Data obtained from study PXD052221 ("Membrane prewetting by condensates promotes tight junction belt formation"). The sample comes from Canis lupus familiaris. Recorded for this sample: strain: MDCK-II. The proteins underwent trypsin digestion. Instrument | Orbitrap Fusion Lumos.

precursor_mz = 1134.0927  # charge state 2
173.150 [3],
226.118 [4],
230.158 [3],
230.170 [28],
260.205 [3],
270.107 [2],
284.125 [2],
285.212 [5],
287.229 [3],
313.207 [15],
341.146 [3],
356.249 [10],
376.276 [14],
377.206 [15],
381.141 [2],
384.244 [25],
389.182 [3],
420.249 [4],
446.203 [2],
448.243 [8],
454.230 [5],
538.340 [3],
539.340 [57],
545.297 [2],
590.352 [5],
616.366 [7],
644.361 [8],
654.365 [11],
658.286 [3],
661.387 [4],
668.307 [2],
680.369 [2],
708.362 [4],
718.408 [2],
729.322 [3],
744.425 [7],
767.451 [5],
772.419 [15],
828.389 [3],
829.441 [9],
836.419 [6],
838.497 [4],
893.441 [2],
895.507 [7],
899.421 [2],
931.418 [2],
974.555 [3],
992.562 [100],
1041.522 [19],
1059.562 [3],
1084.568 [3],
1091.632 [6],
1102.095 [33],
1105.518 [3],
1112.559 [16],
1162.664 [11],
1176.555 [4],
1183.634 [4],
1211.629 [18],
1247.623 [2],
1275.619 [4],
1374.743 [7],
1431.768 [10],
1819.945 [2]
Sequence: (tmt)-M(ox)APYQGPDAVPGALDYK(tmt)
P(correct): 99%
Mods: a TMT 6/10/11-plex tag on the N-terminus, oxidation on M1 and a TMT 6/10/11-plex tag on K17
Formula: C97[13C]8H161N21[15N]2O30S
Calculated mass: 2266.1710 Da
Error: -0.0 ppm
Matched intensity: 83%
Cleavages seen: 14 of 16
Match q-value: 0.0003
Organism: Canis lupus
Measured neutral mass: 2266.171 Da
Stretches of unproven order: P7-D8, G12-A13
Fragment matches:
| m/z | ion |
|---|---|
| 992.562 | y7+ |
| 539.340 | y2+ |
| 1102.095 | precursor-CH4SO++ |
| 230.170 | tag ion |
| 384.244 | b2-CH4SO+ |
| 1041.522 | b8-CH4SO+ |
| 1211.629 | b10-CH4SO+ |
| 1112.559 | b9-CH4SO+ |
| 377.206 | b1+ |
| 772.419 | b5-CH4SO+ |
| 376.276 | y1+ |
| 654.365 | y3+ |
| 1162.664 | y9+ |
| 1431.768 | y12+ |
| 829.441 | b6-CH4SO+ |
| 448.243 | b2+ |
| 644.361 | b4-CH4SO+ |
| 1374.743 | y11+ |
| 895.507 | y6+ |
| 1091.632 | y8+ |
| 836.419 | b5+ |
| 767.451 | y4+ |
| 454.230 | int(PGALD) |
| 1176.555 | b9+ |
| 1275.619 | b10+ |
| 420.249 | a2+ |
| 226.118 | int(PGA) |
| 708.362 | b4+ |
| 974.555 | y7-H2O+ |
| 389.182 | int(PYQ) |
| 658.286 | int(PYQGPD) |
| 341.146 | int(GPDA) |
| 1105.518 | b8+ |
| 446.203 | int(PYQG) |
| 545.297 | b3+ |
| 1247.623 | a10+ |
| 893.441 | b6+ |
| 284.125 | int(PDA) |
| 1819.945 | y15+ |
| 270.107 | int(GPD) |
| 680.369 | a4+ |